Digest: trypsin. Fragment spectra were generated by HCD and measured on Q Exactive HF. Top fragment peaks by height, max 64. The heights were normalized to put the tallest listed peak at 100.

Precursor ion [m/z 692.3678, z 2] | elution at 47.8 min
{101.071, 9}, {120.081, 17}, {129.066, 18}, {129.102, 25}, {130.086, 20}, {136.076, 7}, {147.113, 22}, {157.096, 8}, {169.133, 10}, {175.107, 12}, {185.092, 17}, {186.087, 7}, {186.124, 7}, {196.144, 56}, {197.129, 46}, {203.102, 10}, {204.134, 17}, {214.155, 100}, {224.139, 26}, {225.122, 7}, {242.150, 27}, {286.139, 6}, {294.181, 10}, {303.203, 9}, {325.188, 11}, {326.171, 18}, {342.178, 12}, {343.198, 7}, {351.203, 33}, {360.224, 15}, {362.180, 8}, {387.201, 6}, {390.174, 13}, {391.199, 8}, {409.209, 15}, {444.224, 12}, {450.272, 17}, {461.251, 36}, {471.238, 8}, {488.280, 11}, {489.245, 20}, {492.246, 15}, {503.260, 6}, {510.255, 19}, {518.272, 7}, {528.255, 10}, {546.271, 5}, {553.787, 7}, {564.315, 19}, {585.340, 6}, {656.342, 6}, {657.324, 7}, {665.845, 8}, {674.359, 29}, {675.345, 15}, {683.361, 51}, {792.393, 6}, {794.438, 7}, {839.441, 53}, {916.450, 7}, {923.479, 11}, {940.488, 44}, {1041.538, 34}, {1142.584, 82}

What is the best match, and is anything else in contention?
QITTTFQNVGFK
How sure: confident, 99%

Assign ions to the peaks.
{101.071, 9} [a1], {120.081, 17} [imm(F)], {129.066, 18} [unknown], {129.102, 25} [y1-H2O], {130.086, 20} [y1-NH3], {136.076, 7} [unknown], {147.113, 22} [y1], {157.096, 8} [internal-VG], {169.133, 10} [unknown], {175.107, 12} [internal-TT-CO], {185.092, 17} [internal-TT-H2O], {186.087, 7} [unknown], {186.124, 7} [unknown], {196.144, 56} [unknown], {197.129, 46} [unknown], {203.102, 10} [internal-TT], {204.134, 17} [unknown], {214.155, 100} [a2], {224.139, 26} [b2-H2O], {225.122, 7} [b2-NH3], {242.150, 27} [b2], {286.139, 6} [unknown], {294.181, 10} [y2], {303.203, 9} [unknown], {325.188, 11} [b3-H2O], {326.171, 18} [b3-NH3], {342.178, 12} [internal-QNV], {343.198, 7} [b3], {351.203, 33} [y3], {360.224, 15} [unknown], {362.180, 8} [unknown], {387.201, 6} [unknown], {390.174, 13} [unknown], {391.199, 8} [unknown], {409.209, 15} [unknown], {444.224, 12} [unknown], {450.272, 17} [y4], {461.251, 36} [unknown], {471.238, 8} [unknown], {488.280, 11} [unknown], {489.245, 20} [internal-FQNV], {492.246, 15} [unknown], {503.260, 6} [unknown], {510.255, 19} [unknown], {518.272, 7} [unknown], {528.255, 10} [unknown], {546.271, 5} [unknown], {553.787, 7} [unknown], {564.315, 19} [y5], {585.340, 6} [unknown], {656.342, 6} [unknown], {657.324, 7} [unknown], {665.845, 8} [unknown], {674.359, 29} [unknown], {675.345, 15} [unknown], {683.361, 51} [parent-H2O^2], {792.393, 6} [unknown], {794.438, 7} [unknown], {839.441, 53} [y7], {916.450, 7} [b8-H2O], {923.479, 11} [unknown], {940.488, 44} [y8], {1041.538, 34} [y9], {1142.584, 82} [y10]

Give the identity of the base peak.
mz=214.155; ion=a2; description=the first 2 residues (QI), charge 1+, minus CO